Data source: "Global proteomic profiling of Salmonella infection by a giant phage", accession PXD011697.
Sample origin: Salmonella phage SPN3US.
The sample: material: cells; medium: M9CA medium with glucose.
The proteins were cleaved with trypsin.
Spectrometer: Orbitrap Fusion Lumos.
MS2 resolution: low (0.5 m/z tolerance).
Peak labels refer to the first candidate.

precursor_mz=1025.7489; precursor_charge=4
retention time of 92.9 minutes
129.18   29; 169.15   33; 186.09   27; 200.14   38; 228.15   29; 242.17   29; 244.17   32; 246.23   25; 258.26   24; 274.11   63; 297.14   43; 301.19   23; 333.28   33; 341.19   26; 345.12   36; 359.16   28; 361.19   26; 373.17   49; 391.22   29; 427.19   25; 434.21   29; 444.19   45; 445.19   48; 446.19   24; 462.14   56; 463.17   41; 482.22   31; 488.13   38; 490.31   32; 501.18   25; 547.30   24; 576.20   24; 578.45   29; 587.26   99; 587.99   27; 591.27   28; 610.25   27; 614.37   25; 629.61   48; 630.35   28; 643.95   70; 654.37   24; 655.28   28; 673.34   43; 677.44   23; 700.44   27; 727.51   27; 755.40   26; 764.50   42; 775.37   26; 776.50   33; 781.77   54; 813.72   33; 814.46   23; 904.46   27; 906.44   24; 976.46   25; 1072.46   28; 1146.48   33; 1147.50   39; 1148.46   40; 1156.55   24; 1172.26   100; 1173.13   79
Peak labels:
129.18  y1-H2O
242.17  y2-H2O
274.11  b3
361.19  y3
373.17  b4
488.13  b5
490.31  y4
587.26  b13^2
591.27  y5
643.95  b14^2
655.28  b7-H2O
673.34  b7
700.44  b15^2
764.50  b16^2
781.77  y21^3
906.44  y8
1156.55  y10
1172.26  y21^2
Likeliest peptide: TGDVDGKPAAGGM[Oxidation]LLQVMPAQNAQAEDFDHLAMLTETIK
Estimated probability: 0.90
Mods: oxidation on M13; Intensity explained: 35%; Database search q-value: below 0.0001; Stretches of unproven order: T1-D3, G6-K7, P8-M13, V17-M18, P19-D29, H30-L31, A32-L34, T37-K39